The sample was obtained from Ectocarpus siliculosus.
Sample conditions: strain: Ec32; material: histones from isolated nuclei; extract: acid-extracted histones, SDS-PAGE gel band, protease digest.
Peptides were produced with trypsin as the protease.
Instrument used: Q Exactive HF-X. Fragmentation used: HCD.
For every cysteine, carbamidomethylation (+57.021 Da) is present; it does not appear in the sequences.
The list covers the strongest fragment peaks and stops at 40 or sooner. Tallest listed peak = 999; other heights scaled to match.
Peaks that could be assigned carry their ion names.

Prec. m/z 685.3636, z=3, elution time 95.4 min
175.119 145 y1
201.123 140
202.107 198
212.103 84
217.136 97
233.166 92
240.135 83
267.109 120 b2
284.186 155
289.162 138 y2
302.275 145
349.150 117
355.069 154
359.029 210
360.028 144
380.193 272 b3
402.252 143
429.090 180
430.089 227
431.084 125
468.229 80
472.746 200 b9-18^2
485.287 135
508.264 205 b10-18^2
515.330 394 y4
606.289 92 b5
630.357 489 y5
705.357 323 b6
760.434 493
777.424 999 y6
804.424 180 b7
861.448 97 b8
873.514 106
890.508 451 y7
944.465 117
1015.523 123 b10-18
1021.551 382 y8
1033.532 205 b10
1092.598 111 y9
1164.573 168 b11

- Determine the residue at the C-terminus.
  Residue: arginine (R).

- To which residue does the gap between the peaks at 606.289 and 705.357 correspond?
  Gap of 99.068 observed, consistent with residue mass 99.068 for valine (V).

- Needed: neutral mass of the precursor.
  First m/z − 1.00728, then × 3: 2053.069 Da.

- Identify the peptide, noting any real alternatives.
    EHLPEVVGTAMLFDILNR: confident, 99%

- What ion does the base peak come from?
  What appears at m/z 777.424 is y6, namely the last 6 residues (FDILNR), charge 1+.

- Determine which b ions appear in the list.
  b2, b3, b5, b6, b7, b8, b10 and b11.